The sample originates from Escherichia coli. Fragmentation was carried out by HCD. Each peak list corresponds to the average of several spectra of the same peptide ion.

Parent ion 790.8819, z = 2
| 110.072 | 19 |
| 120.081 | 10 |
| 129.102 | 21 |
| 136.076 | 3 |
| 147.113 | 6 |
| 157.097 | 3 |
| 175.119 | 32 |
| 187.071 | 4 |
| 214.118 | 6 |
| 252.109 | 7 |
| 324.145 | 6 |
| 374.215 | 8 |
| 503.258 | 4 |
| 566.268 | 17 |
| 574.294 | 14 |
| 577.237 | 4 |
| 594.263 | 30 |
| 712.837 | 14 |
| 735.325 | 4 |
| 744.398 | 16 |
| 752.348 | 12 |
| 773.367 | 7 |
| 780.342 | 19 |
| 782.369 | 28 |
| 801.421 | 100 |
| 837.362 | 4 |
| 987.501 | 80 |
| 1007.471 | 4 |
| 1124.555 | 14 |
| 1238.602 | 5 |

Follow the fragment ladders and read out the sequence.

In neutral form, the 2+ precursor at m/z 790.8819 has a mass of 1579.749 Da.

Starting from water plus a proton (19.018), the y series reads from the C-terminus:
y1 175.119: +156.101 = R
y3 374.215: +199.096 = a gap that may be A + Q (this step gives no order)
y4 503.258: +129.043 = E
y5 574.294: +71.036 = A
y7 744.398: +170.104 = a gap that may be A + V, or G + L/I (this step gives no order)
y8 801.421: +57.023 = G
y9 987.501: +186.080 = W
y10 1124.555: +137.054 = H
y11 1238.602: +114.047 = N
Gap between the last y ion and the whole peptide (MH+): 342.15 = a gap, left open

b series, N-terminal residue first, counted from a proton (1.007):
b 157.097: +156.090 = a gap that may be R, or G + V (this step gives no order)
b 214.118: +57.021 = G
b 594.263: +380.145 = a gap, left open
b 780.342: +186.079 = W
b 837.362: +57.020 = G
b 1007.471: +170.109 = a gap that may be A + V, or G + L/I (this step gives no order)

The complement of y 1238.602 lies 129.04 from b 214.118: E

That gives [156.090 Da]GENHWG[170.109 Da]AE[199.096 Da]R; these steps do not settle the rest.

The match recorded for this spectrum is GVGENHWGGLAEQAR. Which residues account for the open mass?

- GV: calculated 156.090, observed 156.090
- GL: calculated 170.106, observed 170.109
- QA: calculated 199.096, observed 199.096
Total: 1579.749 Da calculated, 1579.749 Da from the precursor.

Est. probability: 99%
Marked peaks:
110.07 → immonium H
129.10 → a2
157.10 → b2
175.12 → y1
187.07 → int(GE)
214.12 → b3
252.11 → int(NH)
324.15 → int(HW)
374.22 → y3
503.26 → y4
566.27 → a6
574.29 → y5
577.24 → b6-NH3
594.26 → b6
712.84 → y13^2+
744.40 → y7
752.35 → a7
780.34 → b7
782.37 → precursor-NH3^2+
801.42 → y8
837.36 → b8
987.50 → y9
1007.47 → b10
1124.56 → y10
1238.60 → y11